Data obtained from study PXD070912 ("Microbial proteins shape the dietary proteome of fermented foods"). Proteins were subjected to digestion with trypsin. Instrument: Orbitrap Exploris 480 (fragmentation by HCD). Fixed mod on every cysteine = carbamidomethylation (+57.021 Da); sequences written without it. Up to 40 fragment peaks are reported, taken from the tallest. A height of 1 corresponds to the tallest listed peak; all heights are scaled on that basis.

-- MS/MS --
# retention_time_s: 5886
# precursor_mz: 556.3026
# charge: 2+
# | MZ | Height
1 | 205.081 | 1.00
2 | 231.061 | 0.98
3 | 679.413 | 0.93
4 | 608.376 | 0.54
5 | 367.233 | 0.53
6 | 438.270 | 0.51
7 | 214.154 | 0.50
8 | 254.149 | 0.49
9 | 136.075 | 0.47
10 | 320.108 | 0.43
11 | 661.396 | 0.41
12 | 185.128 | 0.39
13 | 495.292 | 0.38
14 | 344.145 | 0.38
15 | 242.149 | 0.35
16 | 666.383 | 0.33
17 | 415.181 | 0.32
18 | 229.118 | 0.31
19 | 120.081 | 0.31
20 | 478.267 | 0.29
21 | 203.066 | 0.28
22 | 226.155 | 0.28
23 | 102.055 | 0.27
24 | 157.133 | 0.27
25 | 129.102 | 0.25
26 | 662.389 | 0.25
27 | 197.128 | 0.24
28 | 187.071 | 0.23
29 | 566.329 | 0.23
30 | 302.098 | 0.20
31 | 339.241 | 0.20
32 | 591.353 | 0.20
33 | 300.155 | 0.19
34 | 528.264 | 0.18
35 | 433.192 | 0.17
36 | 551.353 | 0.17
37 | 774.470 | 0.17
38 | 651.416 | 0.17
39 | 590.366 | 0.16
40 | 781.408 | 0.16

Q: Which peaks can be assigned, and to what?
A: 205.081 y2 +DA, 320.108 y3 +D, 433.192 y4 +L, 242.149 b2 +QL, 495.292 b5 +PGV, 608.376 b6 +L, 679.413 b7 +A, 187.071 y2-H2O, 302.098 y3-H2O, 415.181 y4-H2O, 478.267 b5-NH3, 590.366 b6-H2O, 591.353 b6-NH3, 661.396 b7-H2O, 662.389 b7-NH3, 214.154 a2, 651.416 a7, 157.133 int(LA-CO), 185.128 int(LA), 203.066 int(DD-CO), 229.118 int(LD), 231.061 int(DD), 254.149 int(PGV), 300.155 int(ALD), 344.145 int(LDD), 367.233 int(LPGV), 438.270 int(PGVLA), 551.353 int(PGVLAL)

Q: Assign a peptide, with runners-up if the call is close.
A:
* QLPGVLALDDA (0.99)

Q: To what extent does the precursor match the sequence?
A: The theoretical m/z is 556.3033, which gives an error of -1.3 ppm.